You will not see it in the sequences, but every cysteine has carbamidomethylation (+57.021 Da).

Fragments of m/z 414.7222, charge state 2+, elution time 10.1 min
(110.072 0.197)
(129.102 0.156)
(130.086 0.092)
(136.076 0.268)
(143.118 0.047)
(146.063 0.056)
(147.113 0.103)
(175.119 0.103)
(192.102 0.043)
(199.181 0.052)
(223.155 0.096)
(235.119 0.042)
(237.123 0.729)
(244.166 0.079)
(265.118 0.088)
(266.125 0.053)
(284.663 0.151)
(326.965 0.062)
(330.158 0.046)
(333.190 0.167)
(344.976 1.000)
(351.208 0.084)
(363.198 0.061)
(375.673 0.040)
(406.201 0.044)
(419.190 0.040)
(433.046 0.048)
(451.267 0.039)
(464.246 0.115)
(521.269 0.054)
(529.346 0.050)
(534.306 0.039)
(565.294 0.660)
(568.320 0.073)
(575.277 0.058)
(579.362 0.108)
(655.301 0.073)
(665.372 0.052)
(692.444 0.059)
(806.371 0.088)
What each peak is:
- y1 +K, 147.113
- y5, 568.320
- y5 2+, 284.663
- y6 +P, 665.372
- y6 2+, 333.190
- y1-H2O, 129.102
- y1-NH3, 130.086
- H immonium, 110.072
- Y immonium, 136.076
Interpretation: YPHQVGK, 90%
Chemical formula: C38H57N11O10; Intensity explained: 23%; Cleavages seen: 3 of 6; Protein: Acetyl-CoA hydrolase (A0A0F7SFX9); Protein positions: 95-101; Observed mass: 827.430 Da

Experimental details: The sample was obtained from Phaffia rhodozyma. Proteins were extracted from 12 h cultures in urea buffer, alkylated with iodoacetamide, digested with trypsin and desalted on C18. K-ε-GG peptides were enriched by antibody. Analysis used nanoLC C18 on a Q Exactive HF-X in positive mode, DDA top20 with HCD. Recorded for this sample: strain: CBS 6938; genotype: wild type; material: cells; time: 12 h culture; extract: K-ε-GG ubiquitin remnant peptide enrichment. The peptides come from proteins digested with trypsin. Instrument and fragmentation method: Q Exactive HF-X, HCD.